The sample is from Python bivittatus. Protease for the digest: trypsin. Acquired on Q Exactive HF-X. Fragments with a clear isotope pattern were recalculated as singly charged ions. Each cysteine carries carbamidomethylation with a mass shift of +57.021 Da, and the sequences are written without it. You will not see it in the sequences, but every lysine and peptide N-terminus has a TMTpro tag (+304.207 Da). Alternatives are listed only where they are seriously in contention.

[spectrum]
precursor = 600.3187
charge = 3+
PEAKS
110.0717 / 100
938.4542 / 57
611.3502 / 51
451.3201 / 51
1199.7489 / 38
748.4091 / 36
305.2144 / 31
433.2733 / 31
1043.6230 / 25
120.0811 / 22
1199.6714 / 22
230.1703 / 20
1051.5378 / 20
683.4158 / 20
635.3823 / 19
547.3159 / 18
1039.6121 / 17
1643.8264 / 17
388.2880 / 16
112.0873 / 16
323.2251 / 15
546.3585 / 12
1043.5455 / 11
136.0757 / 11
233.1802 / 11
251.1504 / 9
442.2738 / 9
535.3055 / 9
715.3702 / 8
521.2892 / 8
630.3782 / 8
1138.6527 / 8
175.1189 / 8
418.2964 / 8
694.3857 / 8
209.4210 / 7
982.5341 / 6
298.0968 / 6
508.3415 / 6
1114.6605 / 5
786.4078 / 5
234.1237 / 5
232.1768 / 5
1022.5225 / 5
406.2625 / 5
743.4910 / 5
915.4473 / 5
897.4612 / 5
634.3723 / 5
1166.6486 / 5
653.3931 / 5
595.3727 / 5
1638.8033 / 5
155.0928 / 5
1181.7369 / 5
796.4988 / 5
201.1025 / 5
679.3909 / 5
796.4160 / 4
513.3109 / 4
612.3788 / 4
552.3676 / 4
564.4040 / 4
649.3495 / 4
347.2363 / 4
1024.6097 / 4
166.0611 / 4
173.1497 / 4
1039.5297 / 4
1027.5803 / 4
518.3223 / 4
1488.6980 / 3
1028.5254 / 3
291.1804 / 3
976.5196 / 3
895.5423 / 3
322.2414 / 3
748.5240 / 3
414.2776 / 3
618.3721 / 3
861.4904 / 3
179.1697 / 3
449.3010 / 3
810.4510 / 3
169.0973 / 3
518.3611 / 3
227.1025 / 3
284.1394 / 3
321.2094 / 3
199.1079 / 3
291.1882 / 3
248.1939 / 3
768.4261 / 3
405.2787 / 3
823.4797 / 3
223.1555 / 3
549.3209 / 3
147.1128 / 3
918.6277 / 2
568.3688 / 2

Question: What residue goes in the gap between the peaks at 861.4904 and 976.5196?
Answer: The spacing comes out at 115.0292. That corresponds to aspartate (D), residue mass 115.0269.

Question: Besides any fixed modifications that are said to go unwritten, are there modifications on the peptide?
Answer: The answer is no.

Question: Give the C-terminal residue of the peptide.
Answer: It is lysine (K).

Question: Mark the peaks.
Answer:
- y1, 451.3201
- y2, 611.3502
- y3, 748.4091
- y4, 861.4904
- y5, 976.5196
- b1, 433.2733
- b2, 547.3159
- b3, 694.3857
- b5, 938.4542
- b6, 1051.5378
- a1, 405.2787
- Imm-H, 110.0717
- Imm-F, 120.0811
- whole tag, 305.2144

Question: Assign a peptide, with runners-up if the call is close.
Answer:
* QNFEDLHCK, secure

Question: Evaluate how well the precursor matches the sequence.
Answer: Referenced to the computed m/z of 600.3182, the error is +0.8 ppm.